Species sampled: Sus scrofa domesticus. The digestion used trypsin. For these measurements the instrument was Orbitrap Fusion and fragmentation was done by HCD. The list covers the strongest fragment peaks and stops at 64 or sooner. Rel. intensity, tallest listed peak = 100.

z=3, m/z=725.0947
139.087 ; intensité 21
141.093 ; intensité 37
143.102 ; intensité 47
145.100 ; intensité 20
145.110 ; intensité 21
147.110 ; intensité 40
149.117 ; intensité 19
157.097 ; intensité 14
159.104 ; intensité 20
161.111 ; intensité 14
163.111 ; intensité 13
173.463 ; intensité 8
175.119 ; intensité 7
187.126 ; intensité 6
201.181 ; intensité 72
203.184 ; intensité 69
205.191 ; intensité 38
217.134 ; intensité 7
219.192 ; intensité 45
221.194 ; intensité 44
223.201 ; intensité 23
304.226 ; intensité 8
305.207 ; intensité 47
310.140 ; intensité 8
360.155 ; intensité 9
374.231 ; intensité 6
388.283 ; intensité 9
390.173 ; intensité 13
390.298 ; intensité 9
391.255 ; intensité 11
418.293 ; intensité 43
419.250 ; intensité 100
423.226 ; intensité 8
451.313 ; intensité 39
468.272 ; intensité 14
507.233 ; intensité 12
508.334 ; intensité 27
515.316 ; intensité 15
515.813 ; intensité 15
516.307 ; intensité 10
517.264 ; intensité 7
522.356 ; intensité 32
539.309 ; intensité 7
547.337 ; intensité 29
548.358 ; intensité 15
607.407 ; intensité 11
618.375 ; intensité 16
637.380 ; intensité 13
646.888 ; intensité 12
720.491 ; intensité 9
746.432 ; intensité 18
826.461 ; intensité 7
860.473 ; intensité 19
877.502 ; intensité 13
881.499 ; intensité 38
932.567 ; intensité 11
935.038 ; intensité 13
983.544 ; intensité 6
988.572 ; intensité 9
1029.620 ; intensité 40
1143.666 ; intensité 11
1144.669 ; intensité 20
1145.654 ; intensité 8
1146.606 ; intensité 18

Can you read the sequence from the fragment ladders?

At charge 3+, a precursor m/z of 725.0947 gives a neutral mass of 2172.262 Da.

y-ion ladder, read starting at the C-terminus, from H2O plus a proton (19.018):
y1 451.313: +432.295 = K(+304.21)
y2 522.356: +71.043 = A
y3 637.380: +115.024 = D
y5 881.499: +244.119 = a mass that would fit F + P, or L/I + M
Spacing between the final y ion and MH+: 1291.77 = a gap (residues unknown)

The b series goes from the N-terminus, and its starting value is a proton (1.007):
b1 418.293: +417.286 = L/I with the terminal +304.21
b2 547.337: +129.044 = E
b3 618.375: +71.038 = A
b4 746.432: +128.057 = Q
b5 860.473: +114.041 = N

The complement of y 881.499 lies 432.30 from b 860.473: K(+304.21)

These steps get as far as (+304.21)-LEAQNK(+304.21)(244.119 Da)DAK(+304.21), leaving the gaps open. I and L are not distinguished.

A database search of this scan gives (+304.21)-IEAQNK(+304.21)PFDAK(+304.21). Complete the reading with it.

- PF: calculated 244.121, observed 244.119
Its calculated mass is 2172.267 Da, and the precursor gives 2172.262.

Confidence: 99%
Peak labels: b1 (418.293) | y1 (451.313) | y5 (881.499) | y2 (522.356) | b2 (547.337) | b5 (860.473) | b4 (746.432) | b3 (618.375) | y3 (637.380) | b6(2+) (646.888) | int PFD (360.155) | a1 (390.298) | b9(2+) (826.461)